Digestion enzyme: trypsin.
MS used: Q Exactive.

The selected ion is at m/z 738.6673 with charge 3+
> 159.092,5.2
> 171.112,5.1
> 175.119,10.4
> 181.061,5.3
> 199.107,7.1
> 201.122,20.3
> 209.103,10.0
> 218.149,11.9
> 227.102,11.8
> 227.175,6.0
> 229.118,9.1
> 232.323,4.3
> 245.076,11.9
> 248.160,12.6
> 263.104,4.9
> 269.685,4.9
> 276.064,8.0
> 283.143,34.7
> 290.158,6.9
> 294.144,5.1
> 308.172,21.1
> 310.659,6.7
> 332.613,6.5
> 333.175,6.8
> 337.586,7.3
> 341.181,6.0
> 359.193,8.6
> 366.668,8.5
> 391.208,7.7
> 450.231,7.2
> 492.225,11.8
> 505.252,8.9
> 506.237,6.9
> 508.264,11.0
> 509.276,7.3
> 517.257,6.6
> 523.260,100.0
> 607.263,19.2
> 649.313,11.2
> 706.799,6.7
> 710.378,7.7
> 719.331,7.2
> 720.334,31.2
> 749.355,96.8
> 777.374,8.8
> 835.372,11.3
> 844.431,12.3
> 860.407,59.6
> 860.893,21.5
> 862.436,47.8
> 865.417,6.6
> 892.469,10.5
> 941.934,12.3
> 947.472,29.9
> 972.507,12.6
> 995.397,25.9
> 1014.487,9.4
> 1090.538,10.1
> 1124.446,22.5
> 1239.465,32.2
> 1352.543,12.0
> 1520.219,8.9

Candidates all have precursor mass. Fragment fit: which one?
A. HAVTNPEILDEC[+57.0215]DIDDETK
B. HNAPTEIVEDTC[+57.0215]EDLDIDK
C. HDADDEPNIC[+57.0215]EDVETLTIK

Candidate A. Matched ions (b and y): 16 for A, 2 for B and 0 for C.

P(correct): 99%
Assignments:
| m/z | ion |
|---|---|
| 248.160 | y2 |
| 492.225 | y4 |
| 607.263 | y5 |
| 720.334 | y6 |
| 835.372 | y7 |
| 995.397 | y8 |
| 1124.446 | y9 |
| 1239.465 | y10 |
| 1352.543 | y11 |
| 209.103 | b2 |
| 308.172 | b3 |
| 523.260 | b5 |
| 310.659 | b6++ |
| 749.355 | b7 |
| 862.436 | b8 |
| 1090.538 | b10 |
| 359.193 | y3-H2O |
| 290.158 | b3-H2O |
| 391.208 | b4-H2O |
| 505.252 | b5-H2O |
| 506.237 | b5-NH3 |
| 366.668 | b7-NH3++ |
| 844.431 | b8-H2O |
| 171.112 | int. AV |
| 199.107 | int. PE-CO |
| 201.122 | int. VT |
| 227.102 | int. PE |
| 227.175 | int. IL |
| 229.118 | int. LD |
| 245.076 | int. DE |
| 276.064 | int. C[+57.0215]D |